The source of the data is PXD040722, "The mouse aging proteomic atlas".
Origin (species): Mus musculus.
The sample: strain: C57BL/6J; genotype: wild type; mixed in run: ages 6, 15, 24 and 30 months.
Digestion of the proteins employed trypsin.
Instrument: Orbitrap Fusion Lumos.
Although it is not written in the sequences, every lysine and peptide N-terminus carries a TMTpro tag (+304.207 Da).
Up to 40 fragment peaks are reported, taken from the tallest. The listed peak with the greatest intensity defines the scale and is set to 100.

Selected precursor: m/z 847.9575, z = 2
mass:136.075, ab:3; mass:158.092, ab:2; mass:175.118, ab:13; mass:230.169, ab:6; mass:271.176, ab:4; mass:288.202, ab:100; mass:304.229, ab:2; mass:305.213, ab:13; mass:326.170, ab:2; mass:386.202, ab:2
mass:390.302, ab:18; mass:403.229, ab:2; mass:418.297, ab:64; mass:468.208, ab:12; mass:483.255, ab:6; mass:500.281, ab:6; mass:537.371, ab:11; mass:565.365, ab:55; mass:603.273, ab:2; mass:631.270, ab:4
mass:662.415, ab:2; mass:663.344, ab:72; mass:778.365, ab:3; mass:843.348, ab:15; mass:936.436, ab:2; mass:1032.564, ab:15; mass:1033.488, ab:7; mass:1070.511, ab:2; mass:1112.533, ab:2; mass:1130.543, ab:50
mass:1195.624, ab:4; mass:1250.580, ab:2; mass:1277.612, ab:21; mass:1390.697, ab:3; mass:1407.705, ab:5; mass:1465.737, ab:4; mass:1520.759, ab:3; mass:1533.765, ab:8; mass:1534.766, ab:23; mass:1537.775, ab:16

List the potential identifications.
LFPPSADYPDLR (confidence 0.99)

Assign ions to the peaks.
136.075 -> Y immonium, 158.092 -> y1-NH3, 175.118 -> y1, 271.176 -> y2-NH3, 288.202 -> y2, 305.213 -> tag ion, 326.170 -> int PDL, 386.202 -> y3-NH3, 390.302 -> a1, 403.229 -> y3, 418.297 -> b1, 468.208 -> int PPSAD, 483.255 -> y4-NH3, 500.281 -> y4, 537.371 -> a2, 565.365 -> b2, 631.270 -> int PPSADY, 662.415 -> b3, 663.344 -> y5, 778.365 -> y6, 936.436 -> y8, 1032.564 -> b7, 1033.488 -> y9, 1112.533 -> y10-H2O, 1130.543 -> y10, 1195.624 -> b8, 1277.612 -> y11, 1407.705 -> b10

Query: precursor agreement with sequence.
Error in ppm: +0.3 (calculated m/z 847.9573).

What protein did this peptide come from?
Creatine kinase S-type, mitochondrial (Ckmt2, Q6P8J7), residues 47 to 58.

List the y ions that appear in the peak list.
y1, y2, y3, y4, y5, y6, y8, y9, y10 and y11.